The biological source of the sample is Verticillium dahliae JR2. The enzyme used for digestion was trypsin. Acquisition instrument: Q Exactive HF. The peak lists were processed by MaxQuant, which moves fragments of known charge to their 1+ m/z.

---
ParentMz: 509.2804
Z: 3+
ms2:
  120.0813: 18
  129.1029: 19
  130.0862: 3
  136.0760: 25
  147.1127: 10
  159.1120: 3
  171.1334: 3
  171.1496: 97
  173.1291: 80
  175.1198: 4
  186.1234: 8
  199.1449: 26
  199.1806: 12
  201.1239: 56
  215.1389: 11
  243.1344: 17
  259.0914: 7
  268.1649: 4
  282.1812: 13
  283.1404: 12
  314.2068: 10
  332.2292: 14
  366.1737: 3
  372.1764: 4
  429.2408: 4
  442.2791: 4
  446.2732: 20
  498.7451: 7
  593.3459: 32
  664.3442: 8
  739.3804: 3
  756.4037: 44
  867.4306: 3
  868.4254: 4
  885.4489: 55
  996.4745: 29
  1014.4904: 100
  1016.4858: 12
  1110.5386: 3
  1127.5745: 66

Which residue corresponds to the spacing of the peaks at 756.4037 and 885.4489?
The gap amounts to 129.0452; the matching residue is glutamate (E) at residue mass 129.0426.

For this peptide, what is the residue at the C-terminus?
That is lysine (K).

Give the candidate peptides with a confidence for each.
VVSLIEEYFNGKK, 99%

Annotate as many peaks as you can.
120.0813 imm(F)
129.1029 y1-H2O
130.0862 y1-NH3
136.0760 imm(Y)
147.1127 y1
171.1496 a2
173.1291 int SL-CO
186.1234 int GK
199.1449 b2
201.1239 int SL
215.1389 int IE-CO
243.1344 int IE
259.0914 int EE
268.1649 b3-H2O
314.2068 int SLI
332.2292 y3
372.1764 int IEE
446.2732 y4
498.7451 y8-H2O(2+)
593.3459 y5
664.3442 y11(2+)
739.3804 y6-NH3
756.4037 y6
867.4306 y7-H2O
868.4254 y7-NH3
885.4489 y7
996.4745 y8-H2O
1014.4904 y8
1110.5386 y9-NH3
1127.5745 y9

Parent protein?
Endoplasmic reticulum chaperone BiP (BJF96_g2761, A0AA44WLV1), residues 382 to 394 (not unique: other genes encoding it, 1).